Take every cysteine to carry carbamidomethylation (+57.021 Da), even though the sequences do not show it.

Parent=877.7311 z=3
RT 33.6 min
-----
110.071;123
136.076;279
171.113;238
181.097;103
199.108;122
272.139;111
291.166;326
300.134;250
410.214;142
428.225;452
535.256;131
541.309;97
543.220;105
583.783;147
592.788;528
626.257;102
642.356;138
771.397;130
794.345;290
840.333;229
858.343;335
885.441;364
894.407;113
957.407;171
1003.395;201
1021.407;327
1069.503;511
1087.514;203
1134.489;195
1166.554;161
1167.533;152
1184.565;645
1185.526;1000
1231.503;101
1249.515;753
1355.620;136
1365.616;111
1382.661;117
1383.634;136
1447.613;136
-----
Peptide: EFM(+15.99)RYDYIDPTPW(+15.99)NETIHSGK, probability 90%
Elemental formula: C118H167N29O38S
Calculated mass: 2630.1748 Da
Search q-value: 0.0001
Measured neutral mass: 2630.171 Da
Residues the ladder does not order: E1-D6, P10-T11, S19-K21
Fragment annotation: 110.07 = imm H; 136.08 = imm Y; 171.11 = internal-PT-CO; 181.10 = internal-PT-H2O; 199.11 = internal-PT; 272.14 = internal-PW(+15.99)-CO; 291.17 = y3; 300.13 = internal-PW(+15.99); 410.21 = y4-H2O; 428.23 = y4; 535.26 = y9-H2O 2+; 541.31 = y5; 543.22 = internal-PW(+15.99)NE; 583.78 = y10-H2O 2+; 592.79 = y10 2+; 642.36 = y6; 771.40 = y7; 794.35 = b6-CH4SO; 840.33 = b6-H2O; 858.34 = b6; 885.44 = y8; 957.41 = b7-CH4SO; 1003.40 = b7-H2O; 1021.41 = b7; 1069.50 = y9-H2O; 1087.51 = y9; 1134.49 = b8; 1166.55 = y10-H2O; 1167.53 = y10-NH3; 1184.57 = y10; 1185.53 = b9-CH4SO; 1231.50 = b9-H2O; 1249.52 = b9; 1382.66 = y12; 1447.61 = b11

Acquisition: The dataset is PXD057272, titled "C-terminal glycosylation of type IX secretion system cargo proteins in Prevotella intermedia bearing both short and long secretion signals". Organism of origin: Prevotella intermedia ATCC 25611 = DSM 20706. Conditions of this sample: strain: ATCC 25611; medium: brain-heart infusion and tryptic soy broth with hemin, vitamin K and cysteine; time: 24 h growth. The protease here was trypsin. Source instrument: Orbitrap Fusion Lumos.